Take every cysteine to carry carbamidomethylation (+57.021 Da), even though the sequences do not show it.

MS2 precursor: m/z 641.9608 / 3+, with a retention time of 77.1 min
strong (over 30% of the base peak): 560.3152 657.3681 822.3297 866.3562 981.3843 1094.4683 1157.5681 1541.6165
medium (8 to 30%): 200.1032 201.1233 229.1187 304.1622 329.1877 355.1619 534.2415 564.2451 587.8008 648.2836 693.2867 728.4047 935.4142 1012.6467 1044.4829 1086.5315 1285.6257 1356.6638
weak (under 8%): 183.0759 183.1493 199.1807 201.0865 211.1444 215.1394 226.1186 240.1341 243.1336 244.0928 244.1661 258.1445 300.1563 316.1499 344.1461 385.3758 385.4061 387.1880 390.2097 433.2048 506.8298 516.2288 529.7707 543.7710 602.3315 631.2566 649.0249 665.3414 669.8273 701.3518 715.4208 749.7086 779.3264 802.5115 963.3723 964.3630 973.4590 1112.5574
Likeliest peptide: AQMETIDSLLEEMEER
Confidence in the match: good
Next best: none
Calculated monoisotopic mass: 1922.8601 Da; Error: +0.2 ppm; Cleavages seen: 7 of 15; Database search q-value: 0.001; Order not shown by the fragments: A1-Q2, M3-L9, E15-R16
Assignments:
| m/z | ion |
|---|---|
| 822.3297 | y6 |
| 935.4142 | y7 |
| 693.2867 | y5 |
| 200.1032 | b2 |
| 564.2451 | y4 |
| 304.1622 | y2 |
| 433.2048 | y3 |
| 183.0759 | b2-17 |
Looks chimeric with: DKEKEIDDLAQAIIDSMNEEEK [z=4] - y4 534.2415, y5 648.2836, y6 779.3264, y7 866.3562, y8 981.3843, b9 1086.5315, y9 1094.4683, b10 1157.5681, b11 1285.6257, b12 1356.6638

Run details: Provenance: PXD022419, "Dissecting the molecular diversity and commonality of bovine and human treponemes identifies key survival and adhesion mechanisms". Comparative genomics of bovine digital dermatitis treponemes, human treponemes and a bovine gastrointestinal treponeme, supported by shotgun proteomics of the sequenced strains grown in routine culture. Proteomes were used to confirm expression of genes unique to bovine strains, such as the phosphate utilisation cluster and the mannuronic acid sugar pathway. Recorded for this sample: organism: Treponema phagedenis; material: cell pellet. The sample was digested using trypsin. The instrument was Q Exactive.